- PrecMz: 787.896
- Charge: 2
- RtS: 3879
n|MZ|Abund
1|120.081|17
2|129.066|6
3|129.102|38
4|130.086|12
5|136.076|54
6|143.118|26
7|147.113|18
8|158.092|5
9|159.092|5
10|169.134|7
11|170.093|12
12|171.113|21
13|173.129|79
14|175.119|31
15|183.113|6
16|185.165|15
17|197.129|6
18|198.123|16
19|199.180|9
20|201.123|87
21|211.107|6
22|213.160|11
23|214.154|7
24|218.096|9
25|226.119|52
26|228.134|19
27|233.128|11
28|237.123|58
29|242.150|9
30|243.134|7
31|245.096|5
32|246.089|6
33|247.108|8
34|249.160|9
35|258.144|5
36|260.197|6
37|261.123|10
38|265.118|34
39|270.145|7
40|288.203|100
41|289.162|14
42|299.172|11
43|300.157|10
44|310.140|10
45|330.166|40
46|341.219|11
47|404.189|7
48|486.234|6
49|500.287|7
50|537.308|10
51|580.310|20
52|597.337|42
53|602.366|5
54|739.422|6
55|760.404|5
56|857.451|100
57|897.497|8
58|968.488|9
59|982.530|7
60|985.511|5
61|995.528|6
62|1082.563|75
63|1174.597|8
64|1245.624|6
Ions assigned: Imm-Y = 136.076, y1-NH3 = 158.092, a2 = 173.129, y1 = 175.119, b2-H2O = 183.113, int PQ-CO = 198.123, b2 = 201.123, int PQ = 226.119, int YP-CO = 233.128, int LE = 243.134, int YP = 261.123, y2 = 288.203, int PPD = 310.140, b3 = 330.166, int YPQP = 486.234, y4 = 500.287, y5-NH3 = 580.310, y5 = 597.337, y6 = 760.404, y7 = 857.451, y8-NH3 = 968.488, y8 = 985.511, y9 = 1082.563, y10 = 1245.624
Candidate peptides:
1) SLEYPQPYPPDLR [0.99]
PTMs: none | Calculated mass: 1573.7777 Da | Explained intensity: 61% | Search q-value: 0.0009 | Order not shown by the fragments: S1-L2, P10-D11

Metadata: Digestion protease: trypsin. The peptides were measured on Q Exactive.